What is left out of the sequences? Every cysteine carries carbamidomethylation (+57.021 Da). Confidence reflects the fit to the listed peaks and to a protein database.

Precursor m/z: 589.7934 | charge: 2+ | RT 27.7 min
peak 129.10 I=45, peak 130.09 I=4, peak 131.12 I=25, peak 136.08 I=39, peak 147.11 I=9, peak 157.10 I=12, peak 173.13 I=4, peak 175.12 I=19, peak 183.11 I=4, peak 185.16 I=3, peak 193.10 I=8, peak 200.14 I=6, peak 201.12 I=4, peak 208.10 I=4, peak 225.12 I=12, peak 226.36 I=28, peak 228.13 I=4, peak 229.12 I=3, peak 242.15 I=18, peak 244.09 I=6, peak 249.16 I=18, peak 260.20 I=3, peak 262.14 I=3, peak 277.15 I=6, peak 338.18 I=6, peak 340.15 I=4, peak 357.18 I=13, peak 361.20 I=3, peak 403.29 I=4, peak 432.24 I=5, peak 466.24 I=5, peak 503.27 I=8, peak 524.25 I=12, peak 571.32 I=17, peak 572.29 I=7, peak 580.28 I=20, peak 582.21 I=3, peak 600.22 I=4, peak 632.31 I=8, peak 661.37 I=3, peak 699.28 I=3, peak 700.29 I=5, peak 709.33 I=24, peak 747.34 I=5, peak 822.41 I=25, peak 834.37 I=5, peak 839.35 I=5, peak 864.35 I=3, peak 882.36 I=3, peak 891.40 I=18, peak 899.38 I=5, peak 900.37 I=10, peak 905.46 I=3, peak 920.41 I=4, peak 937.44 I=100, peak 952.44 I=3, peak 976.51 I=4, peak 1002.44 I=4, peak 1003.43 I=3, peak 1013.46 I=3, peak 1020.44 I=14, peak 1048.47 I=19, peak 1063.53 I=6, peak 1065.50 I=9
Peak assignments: y(1) +R = 175.12; y(2) +Y = 338.18; y(3) +Q = 466.24; y(4) +N = 580.28; y(5) +E = 709.33; y(6) +L = 822.41; y(7) +D = 937.44; y(8) +Q = 1065.50; b(2) +LQ = 242.15; b(3) +D = 357.18; y(7)-NH3 = 920.41; y(8)-NH3 = 1048.47; y(8)-H2O^2 = 524.25; b(2)-NH3 = 225.12; b(3)-NH3 = 340.15; DL-CO internal = 201.12; DL internal = 229.12; QD internal = 244.09; Y immonium = 136.08
Leading candidate: LQDLENQYR
Certainty: almost certain, 99%
Mods: none | Formula: C50H79N15O18 | Theoretical neutral mass: 1177.5728 Da | Mass error: -0.4 ppm | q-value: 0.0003 | Source protein: Kinesin-like protein KIF1C (KIF1C, O43896) | Residues: 647-655 | Neutral mass: 1177.572 Da

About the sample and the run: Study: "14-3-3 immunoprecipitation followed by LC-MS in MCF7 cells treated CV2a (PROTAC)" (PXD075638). Sample organism: Homo sapiens. Proteins were proteolysed with trypsin. Instrument = Orbitrap Exploris 480; fragmentation = HCD.